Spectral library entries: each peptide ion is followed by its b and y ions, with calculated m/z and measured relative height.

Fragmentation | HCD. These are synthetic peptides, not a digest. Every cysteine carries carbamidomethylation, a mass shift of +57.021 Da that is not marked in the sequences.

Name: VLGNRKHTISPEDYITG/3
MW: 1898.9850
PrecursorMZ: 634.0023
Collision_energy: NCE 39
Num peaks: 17
177.087 100 y2
213.160 12 b2
270.181 2 b3
453.767 6 b8(2+)
510.309 7 b9(2+)
540.325 12 b5
553.825 16 b10(2+)
602.352 4 b11(2+)
666.873 7 b12(2+)
668.420 14 b6
724.386 73 b13(2+)
805.479 9 b7
805.918 18 b14(2+)
906.527 5 b8
1019.611 14 b9
1106.643 9 b10
1447.765 6 b13

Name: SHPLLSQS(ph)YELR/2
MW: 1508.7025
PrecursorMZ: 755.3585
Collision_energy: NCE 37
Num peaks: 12
175.119 13 y1
225.098 100 b2
288.203 19 y2
322.151 6 b3
417.246 3 y3
435.235 5 b4
548.319 2 b5
580.309 6 y4
643.313 1 y10(2+)
962.398 3 y7
1075.482 4 y8
1285.619 5 y10

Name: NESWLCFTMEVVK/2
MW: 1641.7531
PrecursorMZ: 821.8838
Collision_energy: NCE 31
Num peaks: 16
147.113 18 y1
244.093 76 b2
246.181 14 y2
331.125 28 b3
345.250 8 y3
474.292 11 y4
507.243 6 y8(2+)
517.204 5 b4
605.333 15 y5
630.288 4 b5
706.380 30 y6
853.449 46 y7
1013.479 100 y8
1126.563 55 y9
1312.643 24 y10
1399.675 30 y11

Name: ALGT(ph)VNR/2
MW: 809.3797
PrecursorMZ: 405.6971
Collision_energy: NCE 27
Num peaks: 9
175.119 21 y1
185.128 60 b2
242.150 8 b3
289.162 24 y2
370.179 37 y6(2+)
388.230 31 y3
569.244 6 y4
626.266 100 y5
739.350 7 y6

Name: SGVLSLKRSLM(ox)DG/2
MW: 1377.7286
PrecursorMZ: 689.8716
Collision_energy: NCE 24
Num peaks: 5
244.129 50 b3
568.311 50 y10(2+)
652.356 100 b12(2+)
822.414 25 y7
1022.530 50 y9

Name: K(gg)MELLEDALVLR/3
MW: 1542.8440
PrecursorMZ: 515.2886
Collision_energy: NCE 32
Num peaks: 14
175.119 28 y1
288.203 47 y2
374.186 7 b2
387.271 100 y3
500.355 78 y4
503.228 17 b3
571.393 49 y5
616.312 71 b4
686.420 96 y6
729.396 52 b5
815.462 50 y7
858.439 11 b6
973.466 18 b7
1044.503 15 b8

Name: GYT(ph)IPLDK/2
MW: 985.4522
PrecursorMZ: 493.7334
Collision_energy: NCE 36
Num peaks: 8
147.113 14 y1
221.092 7 b2
236.642 3 y4(2+)
262.140 43 y2
375.224 12 y3
402.106 8 b3
472.277 100 y4
585.361 10 y5

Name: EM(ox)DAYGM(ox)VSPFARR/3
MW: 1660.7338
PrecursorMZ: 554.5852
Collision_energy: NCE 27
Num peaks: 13
175.119 2 y1
277.085 4 b2
323.693 4 y5(2+)
367.209 8 y6(2+)
392.112 1 b3
416.743 6 y7(2+)
490.261 7 y8(2+)
518.771 98 y9(2+)
600.303 90 y10(2+)
635.822 32 y11(2+)
646.378 2 y5
693.335 100 y12(2+)
766.853 3 y13(2+)

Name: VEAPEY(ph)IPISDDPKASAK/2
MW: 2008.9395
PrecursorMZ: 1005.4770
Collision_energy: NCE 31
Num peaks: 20
229.118 12 b2
300.155 4 b3
305.182 5 y3
376.219 4 y4
526.251 1 b5
564.798 3 y11(2+)
601.367 60 y6
716.394 8 y7
769.280 13 b6
831.421 4 y8
855.903 31 y15(2+)
882.365 16 b7
891.422 11 y16(2+)
918.453 17 y9
1031.537 4 y10
1092.501 1 b9
1128.589 100 y11
1241.674 12 y12
1484.703 3 y13
1710.799 1 y15

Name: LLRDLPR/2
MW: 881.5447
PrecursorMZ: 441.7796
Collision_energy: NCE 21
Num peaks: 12
175.119 12 y1
227.175 4 b2
272.172 7 y2
328.696 3 y5(2+)
354.724 3 b6(2+)
383.277 6 b3
385.256 90 y3
498.303 100 b4
500.283 10 y4
611.388 15 b5
656.384 2 y5
708.440 8 b6